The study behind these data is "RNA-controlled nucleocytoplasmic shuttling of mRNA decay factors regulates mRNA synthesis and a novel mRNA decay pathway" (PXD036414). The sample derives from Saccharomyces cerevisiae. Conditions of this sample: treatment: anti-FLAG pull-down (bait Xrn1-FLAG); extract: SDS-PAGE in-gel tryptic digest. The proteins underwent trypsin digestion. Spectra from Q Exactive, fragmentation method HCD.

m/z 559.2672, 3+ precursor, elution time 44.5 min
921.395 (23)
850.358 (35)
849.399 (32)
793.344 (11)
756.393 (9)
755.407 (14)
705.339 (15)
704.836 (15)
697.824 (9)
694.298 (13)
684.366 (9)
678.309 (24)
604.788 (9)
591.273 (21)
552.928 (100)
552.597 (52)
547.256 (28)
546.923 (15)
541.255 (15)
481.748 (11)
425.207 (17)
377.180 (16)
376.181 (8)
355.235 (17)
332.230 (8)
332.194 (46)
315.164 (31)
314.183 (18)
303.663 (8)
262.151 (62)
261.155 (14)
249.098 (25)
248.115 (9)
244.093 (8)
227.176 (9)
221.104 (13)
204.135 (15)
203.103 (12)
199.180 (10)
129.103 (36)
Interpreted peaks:
129.10,y(1)-H2O
261.16,y(2)
376.18,y(3)
591.27,y(5)
678.31,y(6)
684.37,b(6)
755.41,b(7)
793.34,y(7)
850.36,y(8)
921.40,y(9)
Interpretation: LKDQQAAAGN(deam)SSQDNK [98%]
Modifications: deamidation on N10
Formula: C66H110N22O29
Theoretical neutral mass: 1674.7809 Da
Precursor mass error: -0.7 ppm
Matched intensity: 23%
From protein: Deadenylation-dependent mRNA-decapping factor PAT1 (PAT1, P25644)
Residues: 371-386
Protein's organism: Saccharomyces cerevisiae
Neutral mass: 1674.780 Da